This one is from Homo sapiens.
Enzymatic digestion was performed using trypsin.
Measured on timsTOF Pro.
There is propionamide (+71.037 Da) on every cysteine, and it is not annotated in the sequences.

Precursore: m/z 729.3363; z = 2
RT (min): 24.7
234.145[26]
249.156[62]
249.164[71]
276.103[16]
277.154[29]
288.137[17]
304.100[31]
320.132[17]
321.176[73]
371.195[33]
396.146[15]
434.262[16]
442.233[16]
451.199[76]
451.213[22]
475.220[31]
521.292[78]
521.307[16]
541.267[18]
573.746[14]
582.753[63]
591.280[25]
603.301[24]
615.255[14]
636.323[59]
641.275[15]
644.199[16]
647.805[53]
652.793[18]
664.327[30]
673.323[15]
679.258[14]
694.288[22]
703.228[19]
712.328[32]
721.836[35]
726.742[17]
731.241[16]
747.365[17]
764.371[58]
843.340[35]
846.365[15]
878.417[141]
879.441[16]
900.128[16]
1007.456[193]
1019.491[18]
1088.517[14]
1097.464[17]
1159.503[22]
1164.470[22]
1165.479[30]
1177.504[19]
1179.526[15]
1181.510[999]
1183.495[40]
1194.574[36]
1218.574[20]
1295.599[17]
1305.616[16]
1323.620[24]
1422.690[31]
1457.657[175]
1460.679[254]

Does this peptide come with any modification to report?
The answer is no.

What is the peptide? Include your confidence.
1. YICENQDSISSK (confidence 99%)

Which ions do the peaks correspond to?
m/z 234.15: y2
m/z 321.18: y3
m/z 434.26: y4
m/z 521.29: y5
m/z 636.32: y6
m/z 764.37: y7
m/z 878.42: y8
m/z 1007.46: y9
m/z 1181.51: y10
m/z 647.81: y11++
m/z 277.15: b2
m/z 451.20: b3
m/z 694.29: b5
m/z 747.37: y7-NH3
m/z 1164.47: y10-NH3
m/z 582.75: y10-NH3++
m/z 249.16: a2
m/z 1457.66: parent
m/z 288.14: internal IC
m/z 1165.48: y10-NH3 isotope